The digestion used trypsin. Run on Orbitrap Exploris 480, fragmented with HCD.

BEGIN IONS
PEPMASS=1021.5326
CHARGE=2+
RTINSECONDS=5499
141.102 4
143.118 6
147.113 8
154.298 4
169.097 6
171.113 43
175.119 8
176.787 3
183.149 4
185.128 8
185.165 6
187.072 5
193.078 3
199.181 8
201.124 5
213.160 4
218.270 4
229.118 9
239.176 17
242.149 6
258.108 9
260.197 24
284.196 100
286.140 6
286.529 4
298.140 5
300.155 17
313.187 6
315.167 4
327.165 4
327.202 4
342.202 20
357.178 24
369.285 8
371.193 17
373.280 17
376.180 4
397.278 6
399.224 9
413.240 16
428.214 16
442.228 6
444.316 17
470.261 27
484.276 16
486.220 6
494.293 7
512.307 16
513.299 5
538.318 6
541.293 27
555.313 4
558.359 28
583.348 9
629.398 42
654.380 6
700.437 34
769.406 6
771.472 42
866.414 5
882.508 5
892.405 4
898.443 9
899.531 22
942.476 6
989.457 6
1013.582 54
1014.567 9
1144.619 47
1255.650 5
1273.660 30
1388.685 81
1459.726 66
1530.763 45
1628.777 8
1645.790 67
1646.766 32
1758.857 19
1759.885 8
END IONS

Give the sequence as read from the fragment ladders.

A neutral mass of 2041.051 Da follows from the precursor at m/z 1021.5326 with charge 2+.

The y ions, taken from the C-terminus, build up from water plus a proton (19.018):
y1 147.113: +128.095 = K
y2 260.197: +113.084 = L/I
y3 373.280: +113.083 = L/I
y4 444.316: +71.036 = A
y5 558.359: +114.043 = N
y6 629.398: +71.039 = A
y7 700.437: +71.039 = A
y8 771.472: +71.035 = A
y9 899.531: +128.059 = Q
y10 1013.582: +114.051 = N
y11 1144.619: +131.037 = M
y12 1273.660: +129.041 = E
y13 1388.685: +115.025 = D
y14 1459.726: +71.041 = A
y15 1530.763: +71.037 = A
y16 1645.790: +115.027 = D
y17 1758.857: +113.067 = L/I
Last y ion to whole peptide (MH+): 283.20 = an unassigned stretch

b ladder (N-terminus first), start = proton (1.007):
b2 171.113: +170.106 = perhaps A + V, or G + L/I (order unknown)
b3 284.196: +113.083 = L/I
b4 397.278: +113.082 = L/I
b5 512.307: +115.029 = D
b6 583.348: +71.041 = A
b7 654.380: +71.032 = A
b8 769.406: +115.026 = D
b9 898.443: +129.037 = E

These steps get as far as [gap 170.106]LLDAADEMNQAAANALLK, leaving the gaps open. L is written for L/I.

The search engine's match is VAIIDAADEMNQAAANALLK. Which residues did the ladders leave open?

- VA: calculated 170.106, observed 170.106
Peptide mass: 2041.051 Da (calculated).

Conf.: 99%
Ions assigned: 147.113 (y1) | 260.197 (y2) | 373.280 (y3) | 444.316 (y4) | 558.359 (y5) | 629.398 (y6) | 700.437 (y7) | 771.472 (y8) | 899.531 (y9) | 1013.582 (y10) | 1144.619 (y11) | 1273.660 (y12) | 1388.685 (y13) | 1459.726 (y14) | 1530.763 (y15) | 1645.790 (y16) | 1758.857 (y17) | 171.113 (b2) | 284.196 (b3) | 397.278 (b4) | 512.307 (b5) | 583.348 (b6) | 654.380 (b7) | 769.406 (b8) | 898.443 (b9) | 882.508 (y9-NH3) | 1255.650 (y12-H2O) | 1628.777 (y16-NH3) | 494.293 (b5-H2O) | 143.118 (a2) | 369.285 (a4) | 185.128 (internal-AI) | 187.072 (internal-DA) | 201.124 (internal-ID-CO) | 229.118 (internal-ID) | 258.108 (internal-DAA) | 300.155 (internal-IDA) | 342.202 (internal-IID) | 371.193 (internal-IDAA) | 413.240 (internal-AIID)